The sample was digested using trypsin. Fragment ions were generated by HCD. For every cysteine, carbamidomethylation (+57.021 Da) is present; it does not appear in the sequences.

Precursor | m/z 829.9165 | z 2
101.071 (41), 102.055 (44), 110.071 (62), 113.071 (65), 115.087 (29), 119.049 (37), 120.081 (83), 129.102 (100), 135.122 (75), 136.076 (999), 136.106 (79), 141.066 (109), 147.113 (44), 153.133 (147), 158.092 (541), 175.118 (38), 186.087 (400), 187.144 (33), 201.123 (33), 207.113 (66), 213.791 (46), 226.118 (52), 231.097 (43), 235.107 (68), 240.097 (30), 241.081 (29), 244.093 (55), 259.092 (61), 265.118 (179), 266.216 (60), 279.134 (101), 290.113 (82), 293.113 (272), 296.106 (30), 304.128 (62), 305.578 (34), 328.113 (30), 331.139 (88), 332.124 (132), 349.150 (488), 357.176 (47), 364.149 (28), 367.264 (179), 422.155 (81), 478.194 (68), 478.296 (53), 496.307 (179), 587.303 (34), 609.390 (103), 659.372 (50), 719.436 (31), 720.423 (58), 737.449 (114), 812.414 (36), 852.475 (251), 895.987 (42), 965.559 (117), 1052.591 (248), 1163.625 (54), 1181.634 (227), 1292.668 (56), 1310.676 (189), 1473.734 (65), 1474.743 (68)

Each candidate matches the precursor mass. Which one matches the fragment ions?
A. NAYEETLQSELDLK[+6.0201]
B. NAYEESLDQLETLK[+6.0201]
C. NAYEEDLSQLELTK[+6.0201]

Option B, NAYEESLDQLETLK[+6.0201]. Matched b and y ions per candidate: 9 for A, 15 for B and 12 for C.

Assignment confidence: 99%
Matched peaks:
- Imm-Y, 136.076
- a2, 158.092
- b3, 349.150
- b2, 186.087
- int YE, 293.113
- y7, 852.475
- y9, 1052.591
- y10, 1181.634
- y11, 1310.676
- y4, 496.307
- y3, 367.264
- int YE-CO, 265.118
- y1, 153.133
- b3-NH3, 332.124
- y8, 965.559
- y6, 737.449
- y5, 609.390
- b3-H2O, 331.139
- int YEE, 422.155
- y1-NH3, 136.106
- y1-H2O, 135.122
- int AY, 235.107
- b4, 478.194
- y12 isotope, 1474.743
- int AY-CO, 207.113
- y12, 1473.734
- int EE, 259.092
- y2, 266.216
- y6-NH3, 720.423
- y11-H2O, 1292.668
- int DQ, 244.093
- y10-H2O, 1163.625
- y4-H2O, 478.296
- int LDQ, 357.176
- Imm-E, 102.055
- int ET, 231.097
- Imm-Q, 101.071
- int SL, 201.123
- y6-H2O, 719.436
- int EE-H2O, 241.081
- int AYE, 364.149